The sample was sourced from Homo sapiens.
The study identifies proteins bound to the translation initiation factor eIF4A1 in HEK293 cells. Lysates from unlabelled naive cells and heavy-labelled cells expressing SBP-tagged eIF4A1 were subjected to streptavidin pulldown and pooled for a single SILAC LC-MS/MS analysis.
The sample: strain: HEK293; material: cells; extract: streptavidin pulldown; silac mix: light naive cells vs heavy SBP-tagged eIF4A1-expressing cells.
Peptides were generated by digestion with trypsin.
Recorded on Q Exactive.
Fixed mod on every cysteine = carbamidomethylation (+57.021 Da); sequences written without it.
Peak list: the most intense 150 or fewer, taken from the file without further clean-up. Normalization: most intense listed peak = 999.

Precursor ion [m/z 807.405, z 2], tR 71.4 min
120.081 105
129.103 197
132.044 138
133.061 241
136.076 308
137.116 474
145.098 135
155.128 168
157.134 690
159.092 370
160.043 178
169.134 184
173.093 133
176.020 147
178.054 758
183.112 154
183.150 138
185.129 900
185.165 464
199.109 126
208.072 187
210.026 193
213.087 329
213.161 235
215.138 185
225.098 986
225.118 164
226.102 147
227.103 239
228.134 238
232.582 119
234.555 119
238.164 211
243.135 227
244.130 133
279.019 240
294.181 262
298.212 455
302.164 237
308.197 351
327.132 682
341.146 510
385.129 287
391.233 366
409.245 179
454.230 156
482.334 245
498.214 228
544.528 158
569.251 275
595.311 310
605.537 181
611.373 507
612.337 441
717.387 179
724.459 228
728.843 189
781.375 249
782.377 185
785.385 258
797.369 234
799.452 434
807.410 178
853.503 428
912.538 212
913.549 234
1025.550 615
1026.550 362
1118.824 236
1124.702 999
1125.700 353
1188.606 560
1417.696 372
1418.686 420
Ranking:
1. VPDNYGDEIAIELR[Label:13C(6)15N(4)] (0.99)
Mods: a heavy SILAC label on R14 | Molecular formula: C64[13C]6H110N14[15N]4O25 | Calculated mass: 1612.7972 Da | Cleavages seen: 8 of 13 | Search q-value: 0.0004 | Source protein: Regulator of nonsense transcripts 1 (UPF1, Q92900) | Protein positions: 394-407 | Observed mass: 1612.795 Da | Order not fixed by the main ion series: V1-P2, D3-N4, G6-D7, A10-E12
Assigned peaks: y1 = 185.129 | PDN internal = 327.132 | y9 = 1025.550 | y10 = 1188.606 | y5 = 611.373 | y2 = 298.212 | y7 = 853.503 | y12 = 1417.696 | y9 iso1 = 1026.550 | immonium Y = 136.076 | y6 = 724.459 | a2 = 169.134 | y3-H2O = 409.245 | precursor²⁺ = 807.410